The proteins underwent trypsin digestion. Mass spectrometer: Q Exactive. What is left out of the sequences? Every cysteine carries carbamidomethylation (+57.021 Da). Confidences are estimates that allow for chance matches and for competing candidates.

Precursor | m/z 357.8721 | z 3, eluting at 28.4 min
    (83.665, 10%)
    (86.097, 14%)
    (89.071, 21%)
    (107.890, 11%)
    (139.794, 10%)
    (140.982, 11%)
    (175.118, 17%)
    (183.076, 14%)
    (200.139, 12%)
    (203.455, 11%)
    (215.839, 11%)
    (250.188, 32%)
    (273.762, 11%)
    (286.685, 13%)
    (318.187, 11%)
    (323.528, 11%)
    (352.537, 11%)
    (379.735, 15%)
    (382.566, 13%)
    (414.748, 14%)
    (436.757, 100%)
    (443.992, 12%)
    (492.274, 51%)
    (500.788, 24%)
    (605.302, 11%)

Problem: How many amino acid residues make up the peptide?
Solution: Residue count: 10.

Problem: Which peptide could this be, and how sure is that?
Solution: AQNSVRGLAR [very strong, 99%]

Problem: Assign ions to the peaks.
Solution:
- 175.12: y1
- 286.69: y5++
- 379.74: y7++
- 436.76: y8++
- 500.79: y9++
- 492.27: y9-NH3++
- 183.08: b2-NH3
- 86.10: imm(L/I)

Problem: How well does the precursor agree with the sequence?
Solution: The calculated m/z comes out at 357.8721, for an error of 0.0 ppm.

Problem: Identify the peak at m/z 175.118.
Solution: Identity of m/z 175.118: y1 - the last residue (R), charge 1+.

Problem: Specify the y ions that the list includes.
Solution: y1, y5, y7, y8 and y9.

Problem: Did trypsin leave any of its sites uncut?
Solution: The enzyme failed to cut after R6, giving a count of 1.